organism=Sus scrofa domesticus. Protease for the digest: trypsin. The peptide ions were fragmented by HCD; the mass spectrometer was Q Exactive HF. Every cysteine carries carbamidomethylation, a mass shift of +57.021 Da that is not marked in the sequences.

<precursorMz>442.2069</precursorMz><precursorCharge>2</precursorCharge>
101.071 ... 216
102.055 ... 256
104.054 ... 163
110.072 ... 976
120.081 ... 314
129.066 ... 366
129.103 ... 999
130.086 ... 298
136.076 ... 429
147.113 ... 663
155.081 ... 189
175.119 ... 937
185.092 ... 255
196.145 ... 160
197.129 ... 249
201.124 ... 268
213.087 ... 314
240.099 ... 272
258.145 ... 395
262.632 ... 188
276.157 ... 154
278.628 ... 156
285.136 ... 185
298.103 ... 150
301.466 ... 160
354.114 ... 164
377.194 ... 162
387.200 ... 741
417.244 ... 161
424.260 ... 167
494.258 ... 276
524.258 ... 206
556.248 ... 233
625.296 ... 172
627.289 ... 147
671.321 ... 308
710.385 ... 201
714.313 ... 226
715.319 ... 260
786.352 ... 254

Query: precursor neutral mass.
That works out to 882.399 Da: (m/z − 1.00728) × 2.

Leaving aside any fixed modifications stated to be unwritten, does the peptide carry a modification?
Negative.

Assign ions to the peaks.
175.12	y1 +R
387.20	y3 +PD
524.26	y4 +H
262.63	y4++
671.32	y5 +F
786.35	y6 +D
213.09	b2 +PD
185.09	a2
110.07	H immonium
120.08	F immonium

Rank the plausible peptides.
1. PDFHPDR 0.98